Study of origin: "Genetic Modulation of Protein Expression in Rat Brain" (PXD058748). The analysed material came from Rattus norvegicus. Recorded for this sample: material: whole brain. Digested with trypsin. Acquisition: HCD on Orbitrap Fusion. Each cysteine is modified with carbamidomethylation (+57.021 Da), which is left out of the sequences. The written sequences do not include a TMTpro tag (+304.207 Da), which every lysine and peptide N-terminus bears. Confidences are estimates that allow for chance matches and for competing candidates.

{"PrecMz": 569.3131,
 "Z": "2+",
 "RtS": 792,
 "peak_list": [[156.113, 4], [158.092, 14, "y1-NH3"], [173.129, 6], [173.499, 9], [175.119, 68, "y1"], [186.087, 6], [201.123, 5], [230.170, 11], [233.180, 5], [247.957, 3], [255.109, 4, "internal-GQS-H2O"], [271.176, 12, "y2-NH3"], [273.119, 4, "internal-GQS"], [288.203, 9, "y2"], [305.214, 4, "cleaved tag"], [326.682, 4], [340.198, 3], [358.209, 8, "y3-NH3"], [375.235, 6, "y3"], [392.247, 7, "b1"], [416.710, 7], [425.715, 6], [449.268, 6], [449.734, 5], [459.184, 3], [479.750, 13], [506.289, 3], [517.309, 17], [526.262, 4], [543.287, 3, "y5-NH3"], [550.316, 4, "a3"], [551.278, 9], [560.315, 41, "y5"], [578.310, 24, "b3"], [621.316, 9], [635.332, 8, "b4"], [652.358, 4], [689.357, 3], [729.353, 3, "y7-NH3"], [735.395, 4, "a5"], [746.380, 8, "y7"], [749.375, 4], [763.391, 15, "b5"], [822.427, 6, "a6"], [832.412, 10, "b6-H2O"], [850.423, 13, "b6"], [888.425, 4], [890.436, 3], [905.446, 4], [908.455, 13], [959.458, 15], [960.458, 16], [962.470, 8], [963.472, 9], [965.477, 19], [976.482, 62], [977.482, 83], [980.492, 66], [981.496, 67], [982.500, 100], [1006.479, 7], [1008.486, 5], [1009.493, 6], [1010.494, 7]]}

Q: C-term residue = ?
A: R, that is, arginine.

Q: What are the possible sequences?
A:
1. SADGQSIR (confidence 99%)